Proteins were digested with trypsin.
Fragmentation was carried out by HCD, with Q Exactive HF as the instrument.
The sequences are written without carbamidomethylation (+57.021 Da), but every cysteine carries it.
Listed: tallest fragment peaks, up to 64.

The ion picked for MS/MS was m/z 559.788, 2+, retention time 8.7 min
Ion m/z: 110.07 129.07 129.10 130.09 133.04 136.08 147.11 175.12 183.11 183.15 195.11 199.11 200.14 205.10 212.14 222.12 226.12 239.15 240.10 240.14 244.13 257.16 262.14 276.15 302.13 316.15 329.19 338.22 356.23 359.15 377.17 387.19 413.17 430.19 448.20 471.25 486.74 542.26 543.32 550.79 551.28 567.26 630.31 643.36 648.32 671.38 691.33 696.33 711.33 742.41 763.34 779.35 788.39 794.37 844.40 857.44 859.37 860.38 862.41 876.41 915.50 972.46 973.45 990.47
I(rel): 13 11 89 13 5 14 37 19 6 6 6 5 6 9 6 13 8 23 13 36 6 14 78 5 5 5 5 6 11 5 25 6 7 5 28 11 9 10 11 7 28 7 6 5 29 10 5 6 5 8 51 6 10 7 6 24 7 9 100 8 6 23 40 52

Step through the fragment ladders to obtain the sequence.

At charge 2+, a precursor m/z of 559.788 gives a neutral mass of 1117.561 Da.

y-ion series, C-terminus onward, starting at 19.018 (water plus a proton):
y1 147.11: +128.09 = K
y2 262.14: +115.03 = D
y3 377.17: +115.03 = tentatively D
y4 448.20: +71.03 = A
y6 648.32: +200.12 = a gap (could be L/I + S, or T + V, in either order)
y7 763.34: +115.02 = D
y8 862.41: +99.07 = V
y9 990.47: +128.06 = Q
From the last y ion to the whole peptide (MH+): 128.10 = K

Start at 1.007 (a proton) and follow the b series from the N-terminus:
b2 257.16: +256.15 = a gap (could be K + Q, in either order)
b3 356.23: +99.07 = V
b4 471.25: +115.02 = D
b6 671.38: +200.13 = a gap (could be L/I + S, or T + V, in either order)
b7 742.41: +71.03 = A
b8 857.44: +115.03 = tentatively D
b9 972.46: +115.02 = D
The whole peptide (MH+ - H2O) lies 128.10 above the last b ion, matching K

Together the steps give KQVD(200.13 Da)A(115.03 Da)DK, with each open stretch written as its mass.

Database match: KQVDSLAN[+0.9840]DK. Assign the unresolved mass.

SL accounts for the 200.13 gap (calc. 200.116).
N[+0.9840] accounts for the 115.03 gap (calc. 115.027).
Total: 1117.562 Da calculated, 1117.561 Da from the precursor.

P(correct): 99%
Fragment ions: 147.11 [y1], 262.14 [y2], 377.17 [y3], 448.20 [y4], 648.32 [y6], 763.34 [y7], 862.41 [y8], 990.47 [y9], 257.16 [b2], 356.23 [b3], 471.25 [b4], 671.38 [b6], 742.41 [b7], 857.44 [b8], 972.46 [b9], 486.74 [b9++], 129.10 [y1-H2O], 130.09 [y1-NH3], 244.13 [y2-H2O], 430.19 [y4-H2O], 630.31 [y6-H2O], 316.15 [y6-NH3++], 844.40 [y8-H2O], 973.45 [y9-NH3], 239.15 [b2-H2O], 240.14 [b2-NH3], 338.22 [b3-H2O], 550.79 [precursor-H2O++], 551.28 [precursor-NH3++], 302.13 [int. VDS], 387.19 [int. DSLA]